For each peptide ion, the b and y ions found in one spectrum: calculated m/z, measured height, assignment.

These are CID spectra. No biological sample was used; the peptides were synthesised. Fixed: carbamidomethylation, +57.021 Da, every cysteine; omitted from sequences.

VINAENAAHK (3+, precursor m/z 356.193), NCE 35
147.113	8	y1
178.108	1	y3²⁺
213.160	110	b2
270.648	14	y5²⁺
284.172	5	y2
327.203	12	b3
335.169	9	y6²⁺
370.688	38	y7²⁺
398.240	7	b4
426.246	10	y4
427.709	999	y8²⁺
460.733	10	b9²⁺
484.251	223	y9²⁺
527.282	4	b5
540.289	14	y5
641.325	3	b6
669.331	14	y6
712.362	1	b7
740.369	3	y7
854.411	1	y8

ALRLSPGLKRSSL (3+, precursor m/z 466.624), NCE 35
132.102	2	y1
171.118	10	b3²⁺
185.128	11	b2
219.134	10	y2
231.637	1	y4²⁺
271.176	10	b5²⁺
295.685	29	y5²⁺
306.166	5	y3
319.703	19	b6²⁺
341.230	15	b3
348.214	22	b7²⁺
352.227	32	y6²⁺
380.737	29	y7²⁺
404.756	16	b8²⁺
429.264	999	y8²⁺
462.267	33	y4
472.780	13	y9²⁺
529.322	30	y10²⁺
541.346	97	b5
546.854	15	b10²⁺
590.362	124	y5
590.370	124	b11²⁺
607.372	23	y11²⁺
633.886	46	b12²⁺
638.398	3	b6
663.914	9	y12²⁺
695.420	90	b7
703.446	27	y6
760.468	39	y7
808.504	38	b8
857.520	9	y8
936.599	1	b9
944.552	1	y9
1057.636	1	y10

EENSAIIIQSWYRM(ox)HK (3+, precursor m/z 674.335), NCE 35
216.107	1	y3²⁺
259.092	11	b2
284.172	8	y2
294.158	5	y4²⁺
373.135	8	b3
375.689	25	y5²⁺
431.207	4	y3
460.167	7	b4
468.729	19	y6²⁺
512.245	39	y7²⁺
531.205	16	b5
576.274	159	y8²⁺
587.308	3	y4
632.816	408	y9²⁺
644.289	16	b6
689.358	937	y10²⁺
745.900	999	y11²⁺
750.372	11	y5
781.419	418	y12²⁺
795.899	8	b13²⁺
824.935	185	y13²⁺
870.457	6	b8
881.956	189	y14²⁺
936.451	3	y6
946.478	11	y15²⁺
998.515	3	b9
1023.483	2	y7
1085.547	4	b10
1271.627	1	b11

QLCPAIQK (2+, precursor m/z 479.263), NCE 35
147.113	23	y1
230.150	7	y4²⁺
242.150	73	b2
275.171	140	y2
278.676	7	y5²⁺
358.692	135	y6²⁺
388.255	52	y3
402.181	68	b3
415.234	32	y7²⁺
459.293	29	y4
499.233	1	b4
556.345	999	y5
570.270	25	b5
683.354	20	b6
716.376	226	y6
811.413	38	b7
829.460	14	y7

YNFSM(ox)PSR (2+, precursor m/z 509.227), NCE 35
175.119	22	y1
253.623	2	y4²⁺
262.151	21	y2
278.114	527	b2
297.139	1	y5²⁺
359.204	556	y3
370.673	72	y6²⁺
425.182	202	b3
427.695	36	y7²⁺
506.239	1	y4
512.214	1	b4
593.271	530	y5
659.249	191	b5
740.340	999	y6
756.302	4	b6
843.334	18	b7
854.383	71	y7

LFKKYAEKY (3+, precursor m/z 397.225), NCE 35
182.081	69	y1
195.131	2	b3²⁺
220.113	1	y3²⁺
255.632	4	y4²⁺
259.178	19	b4²⁺
261.160	54	b2
310.176	32	y2
337.163	81	y5²⁺
340.710	57	b5²⁺
376.229	17	b6²⁺
389.255	11	b3
401.211	16	y6²⁺
439.219	50	y3
440.750	17	b7²⁺
465.258	639	y7²⁺
504.797	294	b8²⁺
510.256	80	y4
517.350	29	b4
538.792	999	y8²⁺
673.319	47	y5
680.413	4	b5
751.450	4	b6
801.414	57	y6
880.493	15	b7
929.509	1	y7